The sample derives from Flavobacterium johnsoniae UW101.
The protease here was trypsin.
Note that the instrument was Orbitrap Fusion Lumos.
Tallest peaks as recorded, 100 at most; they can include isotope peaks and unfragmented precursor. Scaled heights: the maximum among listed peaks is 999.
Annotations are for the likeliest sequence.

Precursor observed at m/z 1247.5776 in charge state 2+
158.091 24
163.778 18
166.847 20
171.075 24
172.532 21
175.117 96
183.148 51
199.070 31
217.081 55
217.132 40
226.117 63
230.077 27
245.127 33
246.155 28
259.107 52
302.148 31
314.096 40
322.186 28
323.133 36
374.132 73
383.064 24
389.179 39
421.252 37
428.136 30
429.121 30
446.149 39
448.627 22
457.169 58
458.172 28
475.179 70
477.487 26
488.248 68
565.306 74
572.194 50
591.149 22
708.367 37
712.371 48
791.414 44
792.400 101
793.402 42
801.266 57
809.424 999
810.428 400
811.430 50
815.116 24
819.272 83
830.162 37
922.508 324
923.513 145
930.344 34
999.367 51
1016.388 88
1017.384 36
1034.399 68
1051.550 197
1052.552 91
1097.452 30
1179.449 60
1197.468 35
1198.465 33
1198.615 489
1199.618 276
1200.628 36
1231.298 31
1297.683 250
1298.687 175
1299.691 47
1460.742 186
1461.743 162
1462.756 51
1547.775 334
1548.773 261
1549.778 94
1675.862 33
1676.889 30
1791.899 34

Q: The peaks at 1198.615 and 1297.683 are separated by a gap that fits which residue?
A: Here the gap is 99.068, a match for valine (V) with its residue mass of 99.068.

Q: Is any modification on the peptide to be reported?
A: Yes. Modification entry: cyclisation to pyroglutamate on the N-terminus.

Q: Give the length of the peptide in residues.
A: Residue count: 21.

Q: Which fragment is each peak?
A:
- 158.091: y1-17
- 175.117: y1
- 199.070: internal DT-18
- 217.081: internal DT
- 217.132: internal PF-28
- 230.077: internal DN
- 245.127: internal PF
- 259.107: b2
- 302.148: internal PFG
- 322.186: y2
- 374.132: b3
- 389.179: internal PFGS
- 421.252: y3
- 446.149: internal DTDN
- 457.169: b4-18
- 458.172: b4-18 13C
- 475.179: b4
- 488.248: internal PFGSV
- 565.306: y5
- 572.194: b5-18
- 712.371: y6
- 791.414: y7-18
- 792.400: y7-17
- 793.402: y7-17 13C
- 801.266: b7-18
- 809.424: y7
- 810.428: y7 13C
- 811.430: y7 13C2
- 819.272: b7
- 922.508: y8
- 923.513: y8 13C
- 930.344: b8-17
- 1016.388: b9-18
- 1017.384: b9-18 13C
- 1034.399: b9
- 1051.550: y9
- 1052.552: y9 13C
- 1179.449: b10-18
- 1197.468: b10
- 1198.465: b10 13C
- 1198.615: y10
- 1199.618: y10 13C
- 1200.628: y10 13C2
- 1297.683: y11
- 1298.687: y11 13C
- 1299.691: y11 13C2
- 1460.742: y12
- 1461.743: y12 13C
- 1462.756: y12 13C2
- 1547.775: y13
- 1548.773: y13 13C
- 1549.778: y13 13C2
- 1675.862: y14

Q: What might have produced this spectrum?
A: {"[Gln->pyro-Glu]-QFDTDNDKSYVFEIPFGSVFR": "99%"}

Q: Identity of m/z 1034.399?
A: m/z 1034.399 = b9; the first 9 residues (QFDTDNDKS), charge 1+.

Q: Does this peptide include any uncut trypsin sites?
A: 1 missed: after K8.

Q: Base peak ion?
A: The ion y7 gives the peak at m/z 809.424; it corresponds to the last 7 residues (PFGSVFR), charge 1+.

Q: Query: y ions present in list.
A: y1, y2, y3, y5, y6, y7, y8, y9, y10, y11, y12, y13 and y14.